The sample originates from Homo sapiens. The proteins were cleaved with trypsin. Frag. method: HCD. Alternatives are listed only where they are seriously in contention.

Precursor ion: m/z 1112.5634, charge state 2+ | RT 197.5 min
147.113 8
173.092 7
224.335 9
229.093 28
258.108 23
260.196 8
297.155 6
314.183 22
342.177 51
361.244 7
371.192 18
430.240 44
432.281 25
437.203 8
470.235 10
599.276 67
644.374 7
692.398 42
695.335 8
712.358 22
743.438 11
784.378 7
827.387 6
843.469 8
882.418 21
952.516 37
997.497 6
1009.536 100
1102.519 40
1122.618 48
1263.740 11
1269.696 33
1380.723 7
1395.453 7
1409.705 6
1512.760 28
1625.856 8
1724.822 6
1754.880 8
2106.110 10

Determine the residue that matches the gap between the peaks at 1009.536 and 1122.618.
The distance between the peaks is 113.082, which fits the residue mass of leucine or isoleucine (L/I), 113.084.

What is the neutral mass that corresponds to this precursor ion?
The neutral mass is 2223.112 Da, from (m/z − 1.00728) × 2.

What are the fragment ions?
y1 = 147.11, int AT = 173.09, b2 = 229.09, int QE = 258.11, y2 = 260.20, a3 = 314.18, b3 = 342.18, y3 = 361.24, int LQE = 371.19, y4 = 432.28, b4 = 470.24, b5 = 599.28, y6 = 692.40, b6-NH3 = 695.34, b6 = 712.36, b7 = 827.39, y8 = 952.52, y9 = 1009.54, b9 = 1102.52, y10 = 1122.62, y11 = 1269.70, y12-NH3 = 1380.72, y13 = 1512.76, y14 = 1625.86, y15 = 1754.88

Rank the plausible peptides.
1) [+43.0058]-ANLQELDQFLGPYPYATLK - 99%

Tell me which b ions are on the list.
b2, b3, b4, b5, b6, b7 and b9.

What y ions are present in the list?
y1, y2, y3, y4, y6, y8, y9, y10, y11, y13, y14 and y15.

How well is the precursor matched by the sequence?
A theoretical m/z of 1112.5679 puts the error at -4.0 ppm.